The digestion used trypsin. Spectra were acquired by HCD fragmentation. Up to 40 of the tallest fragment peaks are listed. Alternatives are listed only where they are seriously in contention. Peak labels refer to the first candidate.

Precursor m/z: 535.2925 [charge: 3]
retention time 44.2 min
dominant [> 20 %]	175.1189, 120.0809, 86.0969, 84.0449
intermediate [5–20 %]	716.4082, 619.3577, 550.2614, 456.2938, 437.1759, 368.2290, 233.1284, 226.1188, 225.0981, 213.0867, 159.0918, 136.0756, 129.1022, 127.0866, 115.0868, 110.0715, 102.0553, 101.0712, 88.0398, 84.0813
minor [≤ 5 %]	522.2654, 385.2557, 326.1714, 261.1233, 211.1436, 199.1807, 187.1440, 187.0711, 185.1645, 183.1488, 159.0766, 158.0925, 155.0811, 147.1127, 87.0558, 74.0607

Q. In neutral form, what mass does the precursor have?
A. (m/z − 1.00728) × 3 = 1602.856 Da.

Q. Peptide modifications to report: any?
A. No, nothing to report.

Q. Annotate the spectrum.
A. 175.1189 is y1 +R, 385.2557 is y3 +PL, 456.2938 is y4 +A, 619.3577 is y5 +Y, 716.4082 is y6 +P, 225.0981 is b2 +SH, 437.1759 is b4 +PD, 550.2614 is b5 +I, 158.0925 is y1-NH3, 368.2290 is y3-NH3, 522.2654 is a5, 183.1488 is int IP-CO, 211.1436 is int IP, 213.0867 is int PD, 226.1188 is int PQ, 233.1284 is int PY-CO, 261.1233 is int PY, 326.1714 is int PDI, 84.0449 is immonium Q-NH3, 86.0969 is immonium L/I, 88.0398 is immonium D, 101.0712 is immonium Q, 110.0715 is immonium H, 136.0756 is immonium Y

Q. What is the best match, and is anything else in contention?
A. SHPDIPQLPYAPLR
Reliability: 99%

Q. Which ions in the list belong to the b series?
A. b2, b4 and b5.

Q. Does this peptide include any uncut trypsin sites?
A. The peptide contains none.

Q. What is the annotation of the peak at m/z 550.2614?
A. m/z 550.2614 is labelled b5, which refers to the first 5 residues (SHPDI), charge 1+.

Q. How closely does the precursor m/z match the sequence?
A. We calculate m/z 535.2912, so the error is +2.4 ppm.